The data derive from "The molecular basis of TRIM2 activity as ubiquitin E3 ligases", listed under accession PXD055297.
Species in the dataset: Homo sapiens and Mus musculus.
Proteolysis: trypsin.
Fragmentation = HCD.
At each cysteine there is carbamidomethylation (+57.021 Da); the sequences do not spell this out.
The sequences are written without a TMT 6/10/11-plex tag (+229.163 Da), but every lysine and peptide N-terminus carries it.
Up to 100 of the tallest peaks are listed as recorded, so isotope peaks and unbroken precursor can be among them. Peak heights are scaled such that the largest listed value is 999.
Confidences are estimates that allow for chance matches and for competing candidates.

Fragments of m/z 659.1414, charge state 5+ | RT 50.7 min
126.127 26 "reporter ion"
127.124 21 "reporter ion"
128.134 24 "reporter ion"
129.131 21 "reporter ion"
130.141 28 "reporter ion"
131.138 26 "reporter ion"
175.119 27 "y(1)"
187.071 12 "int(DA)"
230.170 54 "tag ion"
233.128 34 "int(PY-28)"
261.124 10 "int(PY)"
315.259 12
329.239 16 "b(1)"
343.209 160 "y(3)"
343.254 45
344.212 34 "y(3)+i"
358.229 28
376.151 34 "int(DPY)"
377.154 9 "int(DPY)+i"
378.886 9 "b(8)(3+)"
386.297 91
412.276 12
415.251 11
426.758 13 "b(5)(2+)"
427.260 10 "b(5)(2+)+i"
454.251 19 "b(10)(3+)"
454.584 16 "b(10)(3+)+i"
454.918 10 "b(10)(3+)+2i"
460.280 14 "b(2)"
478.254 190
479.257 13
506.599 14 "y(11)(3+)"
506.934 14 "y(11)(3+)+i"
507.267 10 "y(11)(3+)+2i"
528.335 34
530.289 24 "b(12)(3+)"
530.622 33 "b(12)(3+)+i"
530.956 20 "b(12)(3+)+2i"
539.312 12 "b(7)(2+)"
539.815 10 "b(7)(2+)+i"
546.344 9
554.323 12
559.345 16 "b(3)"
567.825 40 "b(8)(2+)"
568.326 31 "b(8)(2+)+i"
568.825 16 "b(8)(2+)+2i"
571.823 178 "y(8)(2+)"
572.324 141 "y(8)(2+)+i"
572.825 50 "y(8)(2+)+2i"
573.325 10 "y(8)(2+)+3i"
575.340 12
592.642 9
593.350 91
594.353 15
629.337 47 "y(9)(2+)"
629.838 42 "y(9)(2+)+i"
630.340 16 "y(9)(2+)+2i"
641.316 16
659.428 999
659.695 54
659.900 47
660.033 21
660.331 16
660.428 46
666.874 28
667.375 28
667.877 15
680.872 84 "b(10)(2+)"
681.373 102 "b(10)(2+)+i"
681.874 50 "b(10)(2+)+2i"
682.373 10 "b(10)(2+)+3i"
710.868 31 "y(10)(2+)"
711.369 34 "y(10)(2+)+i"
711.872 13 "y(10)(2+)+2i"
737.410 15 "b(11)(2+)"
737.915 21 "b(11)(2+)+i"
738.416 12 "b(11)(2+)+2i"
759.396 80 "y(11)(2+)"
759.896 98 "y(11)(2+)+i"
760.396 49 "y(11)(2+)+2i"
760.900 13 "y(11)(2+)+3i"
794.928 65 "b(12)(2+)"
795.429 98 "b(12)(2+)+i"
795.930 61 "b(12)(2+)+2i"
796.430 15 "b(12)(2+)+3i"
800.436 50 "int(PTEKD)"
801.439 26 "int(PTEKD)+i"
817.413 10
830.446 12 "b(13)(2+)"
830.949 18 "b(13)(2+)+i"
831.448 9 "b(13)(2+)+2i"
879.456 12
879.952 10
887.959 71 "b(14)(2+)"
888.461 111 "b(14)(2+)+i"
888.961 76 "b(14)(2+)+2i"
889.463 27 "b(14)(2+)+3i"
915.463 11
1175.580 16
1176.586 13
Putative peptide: VMVHRPQGPELDADPYDPTEKDPAR (0.99)
PTMs: only the fixed ones
Formula: C138[13C]8H229N37[15N]2O45S
Monoisotopic mass: 3290.6760 Da
Explained intensity: 57%
Order not shown by the fragments: H4-R5, P6-Q7, P9-E10, P18-D22, P23-A24